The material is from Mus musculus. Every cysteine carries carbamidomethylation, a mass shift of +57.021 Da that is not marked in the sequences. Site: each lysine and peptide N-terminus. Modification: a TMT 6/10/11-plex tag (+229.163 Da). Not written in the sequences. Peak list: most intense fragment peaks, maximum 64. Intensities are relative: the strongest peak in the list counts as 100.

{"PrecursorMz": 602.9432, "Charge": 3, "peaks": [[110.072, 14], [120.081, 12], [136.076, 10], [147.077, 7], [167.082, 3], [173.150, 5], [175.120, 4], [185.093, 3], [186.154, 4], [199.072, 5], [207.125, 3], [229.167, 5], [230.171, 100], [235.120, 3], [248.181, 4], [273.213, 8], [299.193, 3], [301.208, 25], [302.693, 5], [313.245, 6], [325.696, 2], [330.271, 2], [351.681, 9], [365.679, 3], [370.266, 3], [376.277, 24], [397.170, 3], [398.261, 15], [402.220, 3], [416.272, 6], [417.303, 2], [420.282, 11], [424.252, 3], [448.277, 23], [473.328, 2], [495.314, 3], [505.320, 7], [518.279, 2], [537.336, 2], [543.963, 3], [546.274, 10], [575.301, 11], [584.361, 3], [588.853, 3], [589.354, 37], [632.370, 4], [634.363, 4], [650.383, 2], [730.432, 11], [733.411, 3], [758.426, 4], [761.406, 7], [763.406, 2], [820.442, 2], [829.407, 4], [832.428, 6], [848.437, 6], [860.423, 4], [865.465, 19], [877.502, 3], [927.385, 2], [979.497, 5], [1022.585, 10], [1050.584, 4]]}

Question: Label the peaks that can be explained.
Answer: immonium H 110.072, immonium F 120.081, whole tag 230.171, b4^2+ 365.679, y1 376.277, b1 397.170, b2-H3PO4 398.261, b3-H3PO4 495.314, y2 505.320, b4-H3PO4 632.370, y3 634.363, y4 763.406, y5-H3PO4 832.428, y6-H3PO4 979.497

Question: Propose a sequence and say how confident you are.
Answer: S[Phospho]VPHFS[Phospho]EEEK [confident]

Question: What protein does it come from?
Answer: Neuroendocrine protein 7B2 (Scg5, P12961), residues 200 to 209.

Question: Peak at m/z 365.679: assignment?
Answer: For m/z 365.679, the assignment is b4^2+: the first 4 residues (SVPH), charge 2+.